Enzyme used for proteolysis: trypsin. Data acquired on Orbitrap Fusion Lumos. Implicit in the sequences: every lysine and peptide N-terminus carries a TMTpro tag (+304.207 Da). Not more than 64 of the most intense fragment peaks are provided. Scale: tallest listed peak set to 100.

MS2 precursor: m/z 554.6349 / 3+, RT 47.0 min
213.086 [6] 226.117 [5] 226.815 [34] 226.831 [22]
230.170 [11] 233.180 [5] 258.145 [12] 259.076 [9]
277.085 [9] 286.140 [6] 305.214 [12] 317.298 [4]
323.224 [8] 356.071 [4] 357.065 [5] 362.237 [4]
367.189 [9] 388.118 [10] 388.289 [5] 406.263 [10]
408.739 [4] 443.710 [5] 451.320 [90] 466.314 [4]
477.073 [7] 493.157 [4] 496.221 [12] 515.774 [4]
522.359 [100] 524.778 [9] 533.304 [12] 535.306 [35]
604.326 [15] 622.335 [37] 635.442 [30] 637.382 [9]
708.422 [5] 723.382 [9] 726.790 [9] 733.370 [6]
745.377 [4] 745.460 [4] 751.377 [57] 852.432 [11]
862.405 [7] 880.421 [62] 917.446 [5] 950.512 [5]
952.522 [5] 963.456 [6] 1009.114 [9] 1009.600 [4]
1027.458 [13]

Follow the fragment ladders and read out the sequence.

Precursor (3+) at m/z 554.6349: neutral mass 1660.883 Da.

y-ion series, C-terminus onward, starting at 19.018 (water plus a proton):
y1 451.320: +432.302 = K(+304.21)
y2 522.359: +71.039 = A
y3 635.442: +113.083 = L/I
Difference between MH+ and the last y ion: 1026.45 = a stretch of undetermined residues

Take a proton (1.007) as the start and read the b series from the N-terminus:
b1 406.263: +405.256 = T with the terminal +304.21
b2 535.306: +129.043 = E
b3 622.335: +87.029 = S
b4 751.377: +129.042 = E
b5 880.421: +129.044 = E
b6 1027.458: +147.037 = M(+15.99)
Final b -> MH+ less water: 616.42 = a stretch of undetermined residues

The matched peptide is TESEEM(ox)LAK, calculated mass 1660.884 Da. The steps do not tell L from I, so the letters chosen there are not shown by the ladders.

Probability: 0.99
Ions assigned: internal EM(ox)-H2O at 259.076 | internal EM(ox) at 277.085 | whole tag at 305.214 | b1 at 406.263 | y1 at 451.320 | internal SEEM(ox) at 493.157 | y2 at 522.359 | precursor-CH4SO+++ at 533.304 | b2 at 535.306 | b3-H2O at 604.326 | b3 at 622.335 | y3 at 635.442 | a4 at 723.382 | b4-H2O at 733.370 | b4 at 751.377 | a5 at 852.432 | b5-H2O at 862.405 | b5 at 880.421 | b6-CH4SO at 963.456 | b6 at 1027.458